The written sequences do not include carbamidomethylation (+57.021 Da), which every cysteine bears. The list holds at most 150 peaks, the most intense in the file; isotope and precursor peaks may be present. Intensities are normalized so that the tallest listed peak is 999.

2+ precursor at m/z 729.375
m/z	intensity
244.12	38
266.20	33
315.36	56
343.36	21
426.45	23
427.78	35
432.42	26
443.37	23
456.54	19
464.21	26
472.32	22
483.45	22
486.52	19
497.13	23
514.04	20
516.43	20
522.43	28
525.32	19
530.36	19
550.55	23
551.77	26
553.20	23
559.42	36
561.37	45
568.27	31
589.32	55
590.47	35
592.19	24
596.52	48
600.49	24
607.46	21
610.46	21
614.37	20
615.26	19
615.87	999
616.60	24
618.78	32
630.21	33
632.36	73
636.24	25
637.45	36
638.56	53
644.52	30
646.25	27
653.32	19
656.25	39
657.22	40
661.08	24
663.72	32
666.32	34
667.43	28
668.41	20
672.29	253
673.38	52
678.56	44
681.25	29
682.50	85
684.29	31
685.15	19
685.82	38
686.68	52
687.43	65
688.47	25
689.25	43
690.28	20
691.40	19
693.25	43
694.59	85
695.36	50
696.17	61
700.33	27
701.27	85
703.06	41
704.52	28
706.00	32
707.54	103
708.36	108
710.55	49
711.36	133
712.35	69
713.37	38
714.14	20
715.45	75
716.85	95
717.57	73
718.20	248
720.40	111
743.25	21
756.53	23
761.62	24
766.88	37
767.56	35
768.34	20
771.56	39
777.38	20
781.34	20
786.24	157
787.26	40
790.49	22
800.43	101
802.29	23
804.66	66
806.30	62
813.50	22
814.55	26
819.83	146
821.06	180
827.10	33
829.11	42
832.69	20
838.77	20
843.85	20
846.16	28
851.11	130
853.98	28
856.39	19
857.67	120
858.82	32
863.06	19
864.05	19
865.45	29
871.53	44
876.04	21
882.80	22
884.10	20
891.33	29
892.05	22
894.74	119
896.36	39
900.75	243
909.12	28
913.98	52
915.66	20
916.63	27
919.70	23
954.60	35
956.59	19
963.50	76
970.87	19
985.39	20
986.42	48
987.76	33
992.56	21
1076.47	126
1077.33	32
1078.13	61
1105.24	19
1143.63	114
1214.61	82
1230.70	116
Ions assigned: 244.12 y2, 315.36 y3, 472.32 b4, 615.87 y10++, 672.29 y11++, 720.40 parent-H2O++, 800.43 y7, 1143.63 b9, 1214.61 b10, 1230.70 y10
Putative IDs:
#1 [+43.0058]-ALPFWNEEIAPK, probable, 90%
Modifications: carbamylation on the N-terminus
Elemental formula: C69H100N16O19
Monoisotopic mass: 1456.7351 Da
Intensity explained: 24%
Backbone bonds with an ion: 6 of 11
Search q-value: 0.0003
Source protein: Phosphoglycerate mutase 2 (Pgam2, O70250)

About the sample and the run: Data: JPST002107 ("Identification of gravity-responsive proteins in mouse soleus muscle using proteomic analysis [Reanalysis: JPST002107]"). Organism of origin: Mus musculus. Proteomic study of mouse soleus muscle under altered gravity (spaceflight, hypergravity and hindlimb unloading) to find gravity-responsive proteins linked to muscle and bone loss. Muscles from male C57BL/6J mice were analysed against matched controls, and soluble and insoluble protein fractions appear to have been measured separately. Sample details: strain: C57BL/6J; material: soleus muscle; treatment: hypergravity. The protein sample was treated with trypsin for digestion. Note that the instrument was LTQ Orbitrap Elite. MS2 resolution: low (0.5 m/z tolerance).